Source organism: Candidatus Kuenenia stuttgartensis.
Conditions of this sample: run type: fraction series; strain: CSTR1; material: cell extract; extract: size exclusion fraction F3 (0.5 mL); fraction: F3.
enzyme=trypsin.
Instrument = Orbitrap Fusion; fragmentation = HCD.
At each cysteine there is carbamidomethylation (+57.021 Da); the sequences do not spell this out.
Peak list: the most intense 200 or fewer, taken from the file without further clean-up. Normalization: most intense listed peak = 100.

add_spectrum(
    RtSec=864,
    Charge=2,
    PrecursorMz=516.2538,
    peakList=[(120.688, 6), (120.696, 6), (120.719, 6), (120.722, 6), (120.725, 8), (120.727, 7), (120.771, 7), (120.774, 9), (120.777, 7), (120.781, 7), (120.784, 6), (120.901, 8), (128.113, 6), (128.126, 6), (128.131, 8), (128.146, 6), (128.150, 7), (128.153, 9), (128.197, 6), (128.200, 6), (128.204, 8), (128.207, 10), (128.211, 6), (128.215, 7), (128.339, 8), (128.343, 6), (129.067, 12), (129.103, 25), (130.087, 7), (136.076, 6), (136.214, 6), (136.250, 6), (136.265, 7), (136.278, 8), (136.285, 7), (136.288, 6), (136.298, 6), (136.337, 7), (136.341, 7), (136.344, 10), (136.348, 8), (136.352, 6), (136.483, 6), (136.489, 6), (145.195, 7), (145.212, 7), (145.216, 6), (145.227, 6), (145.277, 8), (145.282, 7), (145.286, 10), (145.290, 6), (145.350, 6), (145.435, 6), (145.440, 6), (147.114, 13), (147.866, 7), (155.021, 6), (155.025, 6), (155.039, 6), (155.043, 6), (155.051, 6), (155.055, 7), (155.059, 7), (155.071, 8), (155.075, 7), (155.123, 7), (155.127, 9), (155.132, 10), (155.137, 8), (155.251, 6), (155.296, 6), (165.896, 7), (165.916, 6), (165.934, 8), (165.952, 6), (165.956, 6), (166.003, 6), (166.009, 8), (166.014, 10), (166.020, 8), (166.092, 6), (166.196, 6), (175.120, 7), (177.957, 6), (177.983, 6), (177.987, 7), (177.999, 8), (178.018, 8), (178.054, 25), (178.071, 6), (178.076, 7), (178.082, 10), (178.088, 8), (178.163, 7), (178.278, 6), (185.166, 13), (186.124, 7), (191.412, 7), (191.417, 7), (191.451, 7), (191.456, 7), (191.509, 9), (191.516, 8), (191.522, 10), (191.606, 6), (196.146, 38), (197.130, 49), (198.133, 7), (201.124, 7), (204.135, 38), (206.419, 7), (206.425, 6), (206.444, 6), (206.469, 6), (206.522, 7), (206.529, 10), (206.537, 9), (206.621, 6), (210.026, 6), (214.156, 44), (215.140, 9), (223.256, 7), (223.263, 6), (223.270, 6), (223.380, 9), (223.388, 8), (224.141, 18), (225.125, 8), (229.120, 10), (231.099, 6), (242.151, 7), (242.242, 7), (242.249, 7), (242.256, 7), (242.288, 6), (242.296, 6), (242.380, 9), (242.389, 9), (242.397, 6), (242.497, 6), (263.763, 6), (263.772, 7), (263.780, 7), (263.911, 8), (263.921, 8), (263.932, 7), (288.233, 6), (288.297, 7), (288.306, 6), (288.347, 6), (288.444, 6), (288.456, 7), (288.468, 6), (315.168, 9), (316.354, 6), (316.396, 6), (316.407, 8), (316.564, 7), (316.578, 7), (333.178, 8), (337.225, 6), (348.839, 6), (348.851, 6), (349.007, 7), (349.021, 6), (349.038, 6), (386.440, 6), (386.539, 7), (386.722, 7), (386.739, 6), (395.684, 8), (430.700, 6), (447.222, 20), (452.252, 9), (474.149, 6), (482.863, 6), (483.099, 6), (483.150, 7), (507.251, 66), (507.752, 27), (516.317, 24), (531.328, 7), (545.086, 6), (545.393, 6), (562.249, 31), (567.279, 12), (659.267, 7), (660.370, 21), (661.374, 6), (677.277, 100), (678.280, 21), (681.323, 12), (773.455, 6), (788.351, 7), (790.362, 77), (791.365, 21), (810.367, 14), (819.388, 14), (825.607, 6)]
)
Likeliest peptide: QIIDDNEGK [secure, 99%]
Mods: none | Formula: C42H70N12O18 | Calculated monoisotopic mass: 1030.4931 Da | Mass error: -0.1 ppm | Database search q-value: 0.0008 | From protein: Large ribosomal subunit protein uL18 (rplR, Q1Q160) | Position in protein: 43-51 | Peptide ends: one end was not made by the enzyme | Residues whose order the peaks leave open: Q1-I2
Fragment annotation: 147.114 = y1 | 204.135 = y2 | 333.178 = y3 | 447.222 = y4 | 562.249 = y5 | 677.277 = y6 | 790.362 = y7 | 395.684 = y7(2+) | 242.151 = b2 | 129.103 = y1-H2O | 130.087 = y1-NH3 | 186.124 = y2-H2O | 315.168 = y3-H2O | 659.267 = y6-H2O | 224.141 = b2-H2O | 225.125 = b2-NH3 | 337.225 = b3-H2O | 452.252 = b4-H2O | 567.279 = b5-H2O | 681.323 = b6-H2O | 810.367 = b7-H2O | 214.156 = a2 | 507.251 = precursor-H2O(2+) | 474.149 = internal-DDNE | 507.752 = precursor-H2O(2+) 13C | 678.280 = y6 13C | 791.365 = y7 13C